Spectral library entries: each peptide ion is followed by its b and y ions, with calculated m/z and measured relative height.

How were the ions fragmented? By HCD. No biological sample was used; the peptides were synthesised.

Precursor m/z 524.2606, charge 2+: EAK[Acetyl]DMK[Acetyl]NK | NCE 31
147.113/12 = y1
201.087/5 = b2
261.156/41 = y2
371.193/11 = b3
424.221/43 = y6^2+
431.261/41 = y3
459.739/7 = y7^2+
486.219/2 = b4
562.302/41 = y4
677.329/100 = y5
847.434/19 = y6
918.471/2 = y7

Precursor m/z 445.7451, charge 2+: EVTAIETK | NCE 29
147.113/21 = y1
229.118/22 = b2
245.647/1 = y4^2+
248.160/56 = y2
331.690/15 = y6^2+
377.203/59 = y3
401.203/1 = b4
490.287/84 = y4
561.324/58 = y5
662.372/100 = y6

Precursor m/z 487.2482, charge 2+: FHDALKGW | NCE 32
205.097/35 = y1
262.119/35 = y2
285.135/86 = b2
390.214/35 = y3
400.162/18 = b3
413.714/100 = y7^2+
471.199/23 = b4
503.298/8 = y4
574.335/16 = y5
584.283/16 = b5
689.362/34 = y6
769.399/5 = b7
826.421/4 = y7

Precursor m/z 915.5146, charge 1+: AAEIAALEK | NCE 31
143.081/11 = b2
147.113/12 = y1
272.124/48 = b3
276.155/11 = y2
385.208/48 = b4
389.239/35 = y3
456.245/70 = b5
460.277/46 = y4
527.282/100 = b6
531.314/38 = y5
640.366/25 = b7
644.398/15 = y6
769.409/7 = b8
773.440/6 = y7

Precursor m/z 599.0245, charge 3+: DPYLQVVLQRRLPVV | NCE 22
118.086/6 = y1
213.087/19 = b2
376.150/28 = b3
434.280/1 = y7^2+
489.234/16 = b4
490.822/6 = y8^2+
589.890/29 = y10^2+
617.293/5 = b5
653.919/100 = y11^2+
710.462/71 = y12^2+
716.361/2 = b6
741.433/3 = b12^2+
791.993/61 = y13^2+
815.430/1 = b7
839.494/4 = b14^2+
840.520/2 = y14^2+

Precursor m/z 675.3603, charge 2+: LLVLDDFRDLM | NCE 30
150.058/5 = y1
227.175/100 = b2
326.244/29 = b3
512.742/2 = y8^2+
534.270/3 = y4
544.293/2 = b9^2+
562.276/4 = y9^2+
681.339/28 = y5
796.366/19 = y6
911.393/52 = y7
972.551/1 = b8
1024.477/71 = y8
1087.578/4 = b9
1123.545/58 = y9
1200.662/2 = b10
1236.629/6 = y10

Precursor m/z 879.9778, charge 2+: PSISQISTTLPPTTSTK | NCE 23
185.092/2 = b2
298.176/5 = b3
335.193/2 = y3
385.208/4 = b4
436.240/3 = y4
513.267/12 = b5
626.351/21 = b6
634.341/4 = y6
713.383/10 = b7
731.393/100 = y7
814.430/4 = b8
844.477/13 = y8
915.478/6 = b9
945.525/13 = y9
1028.562/26 = b10
1046.573/12 = y10
1125.615/1 = b11
1133.605/42 = y11
1246.689/14 = y12
1374.747/5 = y13
1424.763/1 = b14
1461.780/9 = y14

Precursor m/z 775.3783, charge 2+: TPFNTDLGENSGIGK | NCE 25
147.113/10 = y1
199.108/30 = b2
204.134/65 = y2
317.218/9 = y3
346.176/29 = b3
374.240/14 = y4
460.219/36 = b4
461.272/13 = y5
545.772/1 = y11^2+
561.267/19 = b5
575.315/19 = y6
602.794/2 = y12^2+
676.294/16 = b6
676.328/21 = y13^2+
704.357/12 = y7
724.854/100 = y14^2+
761.379/85 = y8
789.378/17 = b7
846.399/2 = b8
874.463/34 = y9
975.442/5 = b9
989.490/38 = y10
1089.485/3 = b10
1090.537/36 = y11
1176.517/3 = b11
1204.580/36 = y12
1233.538/6 = b12
1346.622/13 = b13
1351.649/24 = y13
1403.644/3 = b14